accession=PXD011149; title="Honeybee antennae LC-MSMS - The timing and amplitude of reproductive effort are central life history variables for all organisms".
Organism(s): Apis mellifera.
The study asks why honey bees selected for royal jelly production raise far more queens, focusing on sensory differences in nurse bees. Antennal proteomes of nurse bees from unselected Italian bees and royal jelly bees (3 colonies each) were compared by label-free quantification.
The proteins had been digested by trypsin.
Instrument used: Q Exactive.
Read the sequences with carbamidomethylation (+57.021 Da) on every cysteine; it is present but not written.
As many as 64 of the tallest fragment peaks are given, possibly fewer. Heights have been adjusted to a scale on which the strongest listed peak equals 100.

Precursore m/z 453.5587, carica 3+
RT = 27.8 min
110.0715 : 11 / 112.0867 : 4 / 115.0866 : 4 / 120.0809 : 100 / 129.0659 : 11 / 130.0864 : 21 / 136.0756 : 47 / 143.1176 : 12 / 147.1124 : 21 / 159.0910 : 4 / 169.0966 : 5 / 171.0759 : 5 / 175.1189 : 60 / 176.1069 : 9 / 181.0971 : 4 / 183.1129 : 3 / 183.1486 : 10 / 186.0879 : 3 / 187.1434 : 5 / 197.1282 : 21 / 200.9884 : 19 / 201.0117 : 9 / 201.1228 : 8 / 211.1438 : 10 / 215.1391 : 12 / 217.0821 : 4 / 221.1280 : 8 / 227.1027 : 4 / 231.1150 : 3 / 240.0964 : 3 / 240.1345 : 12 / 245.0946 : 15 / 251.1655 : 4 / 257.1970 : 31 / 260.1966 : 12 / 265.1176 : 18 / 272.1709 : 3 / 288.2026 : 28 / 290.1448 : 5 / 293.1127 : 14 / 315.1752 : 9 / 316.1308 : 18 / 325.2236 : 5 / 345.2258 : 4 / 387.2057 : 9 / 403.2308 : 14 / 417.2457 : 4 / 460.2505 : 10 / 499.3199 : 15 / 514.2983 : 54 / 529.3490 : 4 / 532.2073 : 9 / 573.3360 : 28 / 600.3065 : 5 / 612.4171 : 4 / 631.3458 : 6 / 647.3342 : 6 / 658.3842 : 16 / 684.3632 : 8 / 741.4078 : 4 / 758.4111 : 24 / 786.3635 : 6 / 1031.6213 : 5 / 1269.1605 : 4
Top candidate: TDPM(ox)AVVDPELR
Certainty: 99%
Chemical formula: C57H95N15O21S
Calculated mass: 1357.6548 Da
Explained intensity: 19%
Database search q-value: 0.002
Source protein: Glucose dehydrogenase [FAD, quinone] (LOC552457, A0A7M7GSU0)
Protein positions: 564-575
Species: Apis mellifera
Neutral mass: 1357.654 Da
Residues whose order the peaks leave open: T1-D2, P3-A5, V6-D8
Marked peaks: 112.0867 immonium R-NH3 | 175.1189 y1 | 217.0821 b2 | 288.2026 y2 | 417.2457 y3 | 514.2983 y4 | 532.2073 b5